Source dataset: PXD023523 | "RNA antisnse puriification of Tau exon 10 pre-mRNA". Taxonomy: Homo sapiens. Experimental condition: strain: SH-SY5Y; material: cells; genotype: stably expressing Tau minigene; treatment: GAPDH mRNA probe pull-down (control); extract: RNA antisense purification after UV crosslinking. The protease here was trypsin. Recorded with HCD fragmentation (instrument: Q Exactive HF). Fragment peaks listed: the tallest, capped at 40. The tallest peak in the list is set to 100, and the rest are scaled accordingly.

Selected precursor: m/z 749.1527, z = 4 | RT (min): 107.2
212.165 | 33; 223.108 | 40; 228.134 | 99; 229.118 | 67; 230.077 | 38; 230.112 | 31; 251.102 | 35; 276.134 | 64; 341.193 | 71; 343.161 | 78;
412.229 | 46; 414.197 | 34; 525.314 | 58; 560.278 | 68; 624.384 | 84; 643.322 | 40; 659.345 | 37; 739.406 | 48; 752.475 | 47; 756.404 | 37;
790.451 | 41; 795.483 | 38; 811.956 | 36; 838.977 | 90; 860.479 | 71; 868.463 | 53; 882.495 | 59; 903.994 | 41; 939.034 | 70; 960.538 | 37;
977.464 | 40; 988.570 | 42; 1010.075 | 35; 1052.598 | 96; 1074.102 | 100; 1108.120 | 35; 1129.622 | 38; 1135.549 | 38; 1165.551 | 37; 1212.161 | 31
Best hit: LDNASAFQGAVISPHYDSLLVK(carb)VIAHGK
Conf.: 55%
Annotation: 1074.102: y20++, 228.134: internal GAV, 624.384: y6, 343.161: b3, 341.193: y3, 860.479: y15++, 229.118: b2, 525.314: y5, 412.229: y4, 903.994: y16++, 1129.622: y21-NH3++, 795.483: y7, 960.538: y17++, 811.956: y14++, 1010.075: y18++, 414.197: b4, 230.112: internal ASA